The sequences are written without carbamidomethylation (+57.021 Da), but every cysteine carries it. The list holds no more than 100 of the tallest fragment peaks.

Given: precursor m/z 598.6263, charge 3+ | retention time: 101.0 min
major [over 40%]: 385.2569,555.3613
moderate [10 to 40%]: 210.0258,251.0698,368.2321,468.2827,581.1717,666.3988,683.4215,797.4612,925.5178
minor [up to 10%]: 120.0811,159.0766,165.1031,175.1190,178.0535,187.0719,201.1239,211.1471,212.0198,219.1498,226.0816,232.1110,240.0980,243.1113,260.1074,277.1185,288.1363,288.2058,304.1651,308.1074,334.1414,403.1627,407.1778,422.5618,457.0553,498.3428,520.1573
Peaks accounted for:
- 175.1190: y1
- 288.2058: y2
- 385.2569: y3
- 498.3428: y4
- 555.3613: y5
- 683.4215: y6
- 797.4612: y7
- 925.5178: y8
- 187.0719: b2
- 334.1414: b3
- 368.2321: y3-NH3
- 666.3988: y6-NH3
- 159.0766: a2
- 232.1110: internal CV-CO
- 243.1113: internal QN
- 260.1074: internal CV
- 277.1185: internal FE
- 308.1074: internal FC
- 407.1778: internal FCV
- 120.0811: imm(F)
ID: DAFCVFEQNQGLPLR (99%)
Monoisotopic mass: 1792.8567 Da
Error: +0.2 ppm
Explained intensity: 77%
Cleavages seen: 10 of 14
Organism: Homo sapiens
Precursor neutral mass: 1792.857 Da
Order taken from the database: D1-A2, C4-E7

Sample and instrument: Sample origin: Homo sapiens. Experimental condition: clinical group: ovarian cancer metastasis; extract: ECM enrichment, urea solubilization, trypsin digest. The proteins had been digested by trypsin. Instrument used: Q Exactive.